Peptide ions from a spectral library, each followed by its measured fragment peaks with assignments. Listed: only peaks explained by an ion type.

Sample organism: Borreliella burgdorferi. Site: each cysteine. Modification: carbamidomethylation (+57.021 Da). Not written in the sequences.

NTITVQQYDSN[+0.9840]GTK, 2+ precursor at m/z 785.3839
BEGIN PEAKS
moz = 129.104; rel = 160; assignment = y1-H2O,
moz = 136.077; rel = 75; assignment = Y immonium,
moz = 147.114; rel = 91; assignment = y1,
moz = 173.130; rel = 104; assignment = internal TV-CO,
moz = 187.146; rel = 206; assignment = internal TI-CO,
moz = 188.105; rel = 726; assignment = a2,
moz = 197.131; rel = 86; assignment = internal TI-H2O,
moz = 198.090; rel = 899; assignment = b2-H2O,
moz = 199.074; rel = 59; assignment = b2-NH3,
moz = 201.127; rel = 47; assignment = internal TV,
moz = 215.142; rel = 217; assignment = internal TI,
moz = 216.100; rel = 999; assignment = b2,
moz = 257.127; rel = 176; assignment = internal QQ,
moz = 260.090; rel = 55; assignment = internal SN[+0.9840]G,
moz = 305.186; rel = 448; assignment = y3,
moz = 311.175; rel = 434; assignment = b3-H2O,
moz = 329.185; rel = 236; assignment = b3,
moz = 361.140; rel = 43; assignment = internal SN[+0.9840]GT,
moz = 412.223; rel = 436; assignment = b4-H2O,
moz = 420.210; rel = 104; assignment = y4,
moz = 430.234; rel = 70; assignment = b4,
moz = 507.247; rel = 555; assignment = y5,
moz = 622.274; rel = 278; assignment = y6,
moz = 896.380; rel = 175; assignment = y8-NH3,
moz = 913.397; rel = 84; assignment = y8,
moz = 1023.449; rel = 92; assignment = y9-H2O,
moz = 1024.428; rel = 315; assignment = y9-NH3,
moz = 1041.453; rel = 193; assignment = y9,
moz = 1140.528; rel = 239; assignment = y10,
moz = 1223.556; rel = 56; assignment = y11-H2O,
moz = 1241.575; rel = 508; assignment = y11
END PEAKS
Confidence: 99%

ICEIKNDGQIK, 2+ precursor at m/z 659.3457
BEGIN PEAKS
moz = 101.071; rel = 63; assignment = Q immonium,
moz = 102.055; rel = 71; assignment = E immonium,
moz = 129.102; rel = 621; assignment = y1-H2O,
moz = 130.086; rel = 297; assignment = y1-NH3,
moz = 133.043; rel = 150; assignment = C(cam) immonium,
moz = 147.113; rel = 500; assignment = y1,
moz = 186.087; rel = 118; assignment = internal GQ,
moz = 230.077; rel = 88; assignment = internal ND,
moz = 242.186; rel = 111; assignment = y2-H2O,
moz = 246.127; rel = 215; assignment = a2,
moz = 260.197; rel = 374; assignment = y2,
moz = 262.086; rel = 181; assignment = internal CE-CO,
moz = 274.122; rel = 690; assignment = b2,
moz = 290.081; rel = 570; assignment = internal CE,
moz = 301.115; rel = 87; assignment = internal DGQ,
moz = 371.229; rel = 65; assignment = y3-NH3,
moz = 375.170; rel = 74; assignment = a3,
moz = 403.165; rel = 910; assignment = b3,
moz = 415.158; rel = 235; assignment = internal NDGQ,
moz = 445.278; rel = 512; assignment = y4,
moz = 488.253; rel = 64; assignment = a4,
moz = 513.784; rel = 87; assignment = y9-H2O²⁺,
moz = 516.250; rel = 137; assignment = b4,
moz = 560.304; rel = 243; assignment = y5,
moz = 593.799; rel = 65; assignment = y10-H2O²⁺,
moz = 594.291; rel = 116; assignment = y10-NH3²⁺,
moz = 602.805; rel = 719; assignment = y10²⁺,
moz = 656.338; rel = 359; assignment = y6-H2O,
moz = 657.325; rel = 129; assignment = y6-NH3,
moz = 674.348; rel = 750; assignment = y6,
moz = 785.415; rel = 85; assignment = y7-NH3,
moz = 802.443; rel = 999; assignment = y7,
moz = 873.414; rel = 84; assignment = b7,
moz = 898.496; rel = 72; assignment = y8-NH3,
moz = 915.527; rel = 623; assignment = y8,
moz = 930.435; rel = 71; assignment = b8,
moz = 1026.558; rel = 149; assignment = y9-H2O,
moz = 1027.549; rel = 92; assignment = y9-NH3,
moz = 1041.474; rel = 67; assignment = b9-NH3,
moz = 1044.570; rel = 750; assignment = y9,
moz = 1058.495; rel = 241; assignment = b9,
moz = 1204.600; rel = 277; assignment = y10
END PEAKS
Confidence: 99%